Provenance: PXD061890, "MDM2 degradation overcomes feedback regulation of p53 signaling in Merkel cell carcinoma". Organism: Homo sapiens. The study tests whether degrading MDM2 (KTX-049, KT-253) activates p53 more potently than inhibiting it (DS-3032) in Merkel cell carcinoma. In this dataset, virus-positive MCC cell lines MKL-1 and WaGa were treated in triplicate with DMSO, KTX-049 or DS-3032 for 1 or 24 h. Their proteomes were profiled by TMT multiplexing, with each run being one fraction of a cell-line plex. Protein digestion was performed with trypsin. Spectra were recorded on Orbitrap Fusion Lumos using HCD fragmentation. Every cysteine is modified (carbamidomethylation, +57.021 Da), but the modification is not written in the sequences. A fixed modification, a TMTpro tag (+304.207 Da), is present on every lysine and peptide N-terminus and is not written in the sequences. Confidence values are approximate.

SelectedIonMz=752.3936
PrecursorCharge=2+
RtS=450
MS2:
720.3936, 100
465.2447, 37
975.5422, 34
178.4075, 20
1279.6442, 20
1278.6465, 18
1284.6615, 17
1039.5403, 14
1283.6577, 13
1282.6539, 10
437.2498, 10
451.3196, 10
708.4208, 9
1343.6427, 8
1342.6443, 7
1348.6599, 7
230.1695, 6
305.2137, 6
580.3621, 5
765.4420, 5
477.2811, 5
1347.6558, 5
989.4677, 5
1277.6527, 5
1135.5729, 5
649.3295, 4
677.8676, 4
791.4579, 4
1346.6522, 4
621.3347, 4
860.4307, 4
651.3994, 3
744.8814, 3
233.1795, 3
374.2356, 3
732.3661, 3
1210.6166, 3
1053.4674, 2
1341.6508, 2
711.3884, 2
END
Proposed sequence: CPSM(ox)GAEK (prob. 0.99)
Formula: C50[13C]14H108N12[15N]4O20S2 | Theoretical neutral mass: 1502.7718 Da | Explained intensity: 59% | Cleavages seen: 6 of 7 | Protein's organism: Homo sapiens | Observed mass: 1502.773 Da
Peaks accounted for: 720.39 (precursor-CH4SO++) | 465.24 (b1) | 975.54 (y7-CH4SO) | 1039.54 (y7) | 437.25 (a1) | 451.32 (y1) | 708.42 (y4) | 305.21 (whole tag) | 580.36 (y2) | 989.47 (b7-CH4SO) | 649.33 (b3) | 791.46 (y5-CH4SO) | 621.33 (a3) | 860.43 (b6-CH4SO) | 651.40 (y3) | 732.37 (b4-CH4SO) | 1053.47 (b7)